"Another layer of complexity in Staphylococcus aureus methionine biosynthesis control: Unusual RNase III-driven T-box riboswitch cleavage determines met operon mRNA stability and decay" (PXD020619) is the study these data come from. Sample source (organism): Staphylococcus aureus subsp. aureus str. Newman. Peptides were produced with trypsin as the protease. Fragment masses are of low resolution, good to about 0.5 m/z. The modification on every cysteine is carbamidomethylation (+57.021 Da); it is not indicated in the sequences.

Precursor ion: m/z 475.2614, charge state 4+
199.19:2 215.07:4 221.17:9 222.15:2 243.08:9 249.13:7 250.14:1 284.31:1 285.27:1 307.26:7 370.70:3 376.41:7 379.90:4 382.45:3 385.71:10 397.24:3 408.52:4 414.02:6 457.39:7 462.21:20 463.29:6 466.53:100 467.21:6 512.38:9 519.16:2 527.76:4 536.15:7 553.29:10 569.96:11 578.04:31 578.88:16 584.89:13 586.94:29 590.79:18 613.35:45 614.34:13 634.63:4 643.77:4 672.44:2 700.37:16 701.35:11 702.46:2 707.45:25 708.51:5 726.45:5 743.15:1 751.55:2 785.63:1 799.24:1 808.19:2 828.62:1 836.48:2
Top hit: KISKEELDQTLTDLHK
Posterior probability: 99%
Next best: none close
PTMs: none | Precursor mass error: +0.4 ppm | Bonds covered: 7 of 15 | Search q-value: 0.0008 | Organism: Staphylococcus aureus | Order not shown by the fragments: S3-K4, E5-T10, L14-K16
Annotated peaks:
613.35	y5
578.04	b10-H2O++
586.94	b10++
590.79	y15+++
584.89	b15+++ or y15-H2O+++
614.34	y5 iso1
553.29	y14+++
512.38	y4
457.39	b4
307.26	y5++
726.45	y6
397.24	y3
751.55	b13++